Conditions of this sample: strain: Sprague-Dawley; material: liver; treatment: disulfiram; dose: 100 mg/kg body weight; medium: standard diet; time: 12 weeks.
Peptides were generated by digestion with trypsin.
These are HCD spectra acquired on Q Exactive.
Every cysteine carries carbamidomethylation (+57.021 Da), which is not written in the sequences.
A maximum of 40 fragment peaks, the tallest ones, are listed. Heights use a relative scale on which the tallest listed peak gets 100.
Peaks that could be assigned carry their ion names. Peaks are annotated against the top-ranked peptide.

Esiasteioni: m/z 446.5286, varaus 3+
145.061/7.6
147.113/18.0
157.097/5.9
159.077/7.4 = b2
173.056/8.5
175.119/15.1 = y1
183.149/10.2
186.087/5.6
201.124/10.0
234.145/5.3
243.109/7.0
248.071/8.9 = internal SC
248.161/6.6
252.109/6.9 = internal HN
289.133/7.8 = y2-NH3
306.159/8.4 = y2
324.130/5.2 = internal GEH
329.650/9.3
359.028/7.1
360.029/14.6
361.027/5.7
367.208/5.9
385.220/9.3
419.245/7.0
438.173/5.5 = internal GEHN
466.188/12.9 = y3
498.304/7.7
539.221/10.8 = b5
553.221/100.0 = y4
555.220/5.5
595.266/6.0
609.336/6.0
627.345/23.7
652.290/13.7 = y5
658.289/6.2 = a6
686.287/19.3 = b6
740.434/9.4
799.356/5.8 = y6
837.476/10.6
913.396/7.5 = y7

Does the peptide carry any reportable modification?
Modifications to report: none.

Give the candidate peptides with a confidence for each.
#1 TGEHNFVSCMR (0.99)
Probable second peptide in the scan: GDNQSPIELHTK (3+, m/z 446.89): 147.11 = y1, 173.06 = b2, 248.16 = y2, 385.22 = y3, 498.30 = y4, 627.35 = y5, 740.43 = y6, 837.48 = y7